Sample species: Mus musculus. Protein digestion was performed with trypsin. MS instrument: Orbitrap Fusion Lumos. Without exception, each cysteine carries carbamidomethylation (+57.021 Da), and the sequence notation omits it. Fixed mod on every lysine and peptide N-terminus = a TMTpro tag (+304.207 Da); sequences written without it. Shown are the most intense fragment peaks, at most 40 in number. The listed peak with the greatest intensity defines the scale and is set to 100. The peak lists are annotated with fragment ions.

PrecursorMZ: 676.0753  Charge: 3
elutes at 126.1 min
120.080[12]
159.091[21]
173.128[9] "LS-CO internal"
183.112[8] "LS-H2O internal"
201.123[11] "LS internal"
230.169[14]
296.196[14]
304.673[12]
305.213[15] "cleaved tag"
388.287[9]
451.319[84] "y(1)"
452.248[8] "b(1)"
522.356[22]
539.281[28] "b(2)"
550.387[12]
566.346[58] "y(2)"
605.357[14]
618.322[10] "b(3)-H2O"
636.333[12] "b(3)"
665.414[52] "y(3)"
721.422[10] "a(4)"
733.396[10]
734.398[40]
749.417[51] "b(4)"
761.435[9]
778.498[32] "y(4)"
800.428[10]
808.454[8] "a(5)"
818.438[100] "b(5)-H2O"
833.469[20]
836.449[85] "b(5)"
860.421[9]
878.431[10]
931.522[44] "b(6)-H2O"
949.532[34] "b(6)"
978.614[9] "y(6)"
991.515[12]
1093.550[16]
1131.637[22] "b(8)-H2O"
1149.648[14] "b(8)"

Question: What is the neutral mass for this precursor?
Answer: That works out to 2025.204 Da: (m/z − 1.00728) × 3.

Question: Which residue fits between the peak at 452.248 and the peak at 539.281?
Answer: The interval measures 87.033 and matches serine (S), residue mass 87.032.

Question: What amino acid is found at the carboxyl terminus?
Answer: That is lysine (K).

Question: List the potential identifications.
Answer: {"M(ox)SPLSIVTVLVDK": "confident, 99%"}